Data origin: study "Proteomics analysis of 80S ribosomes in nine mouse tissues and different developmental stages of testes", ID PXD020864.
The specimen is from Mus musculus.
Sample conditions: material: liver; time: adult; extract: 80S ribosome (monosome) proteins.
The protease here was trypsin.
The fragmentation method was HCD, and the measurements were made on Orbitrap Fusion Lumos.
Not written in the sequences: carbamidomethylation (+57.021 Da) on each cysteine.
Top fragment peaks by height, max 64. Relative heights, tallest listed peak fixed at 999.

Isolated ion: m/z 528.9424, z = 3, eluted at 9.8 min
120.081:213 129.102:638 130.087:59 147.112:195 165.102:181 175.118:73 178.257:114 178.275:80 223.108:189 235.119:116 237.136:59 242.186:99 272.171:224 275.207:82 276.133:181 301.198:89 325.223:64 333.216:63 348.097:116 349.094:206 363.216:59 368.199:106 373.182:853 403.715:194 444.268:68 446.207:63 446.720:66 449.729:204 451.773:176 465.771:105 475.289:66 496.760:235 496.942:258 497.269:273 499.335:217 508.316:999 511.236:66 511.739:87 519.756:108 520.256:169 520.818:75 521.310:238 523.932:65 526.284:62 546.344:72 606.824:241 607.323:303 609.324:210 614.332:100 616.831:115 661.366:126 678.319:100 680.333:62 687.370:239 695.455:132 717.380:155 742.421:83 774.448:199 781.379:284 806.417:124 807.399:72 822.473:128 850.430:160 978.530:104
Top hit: TRDPHKYPDISQK
Estimated probability: 99%
Chemical formula: C69H109N21O22 | Theoretical neutral mass: 1583.8056 Da | Explained intensity: 31% | Measured neutral mass: 1583.805 Da
Peak annotations: 129.102 is y1-H2O, 130.087 is y1-NH3, 147.112 is y1, 363.216 is PHK internal, 368.199 is b6^2+, 373.182 is b3, 449.729 is b7^2+, 475.289 is y4, 606.824 is y10^2+, 607.323 is y10^2+ isotope, 687.370 is y6, 717.380 is b6-H2O, 850.430 is y7, 978.530 is y8